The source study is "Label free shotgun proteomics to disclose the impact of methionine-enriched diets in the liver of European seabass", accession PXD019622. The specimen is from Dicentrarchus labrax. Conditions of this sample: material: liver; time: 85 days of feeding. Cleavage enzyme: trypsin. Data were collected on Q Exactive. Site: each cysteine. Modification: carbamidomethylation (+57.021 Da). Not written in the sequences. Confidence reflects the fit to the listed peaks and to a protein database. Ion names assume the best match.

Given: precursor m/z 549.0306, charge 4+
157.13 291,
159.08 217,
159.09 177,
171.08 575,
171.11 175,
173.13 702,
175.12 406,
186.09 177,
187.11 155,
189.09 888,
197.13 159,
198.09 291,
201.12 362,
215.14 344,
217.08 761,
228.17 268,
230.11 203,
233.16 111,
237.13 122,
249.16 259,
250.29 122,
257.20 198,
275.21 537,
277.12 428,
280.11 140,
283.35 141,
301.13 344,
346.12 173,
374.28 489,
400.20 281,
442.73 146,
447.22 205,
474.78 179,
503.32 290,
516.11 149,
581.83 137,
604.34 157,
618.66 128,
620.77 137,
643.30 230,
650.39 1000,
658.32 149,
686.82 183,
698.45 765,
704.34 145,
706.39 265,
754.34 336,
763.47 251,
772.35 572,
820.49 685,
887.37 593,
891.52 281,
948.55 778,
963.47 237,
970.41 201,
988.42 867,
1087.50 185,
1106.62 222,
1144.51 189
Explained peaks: y(2) +KK (275.21), y(3) +V (374.28), y(4) +E (503.32), y(5) +F (650.39), y(6) +L (763.47), y(7) +G (820.49), y(8) +A (891.52), y(9) +G (948.55), y(9)++ (474.78), y(11) +GT (1106.62), b(2) +TD (217.08), b(3) +E (346.12), b(8) (988.42), b(9) +V (1087.50), b(10) +G (1144.51), y(2)-H2O (257.20), b(8)-H2O (970.41), a(2) (189.09), internal GT (159.08), internal GL (171.11), internal GAG (186.09), internal VK (228.17), internal TGA (230.11), internal FE (277.12), internal GLFE (447.22)
Candidate: TDELREEDVGTGAGLFEVKK
Probability correct: 99%
Alternative assignments: none found
Mods: none
Formula: C94H153N25O35
Monoisotopic mass: 2192.0961 Da
Error: -1.3 ppm
Matched intensity: 51%
Cleavages seen: 13 of 19
Organism: Dicentrarchus labrax
Observed mass: 2192.093 Da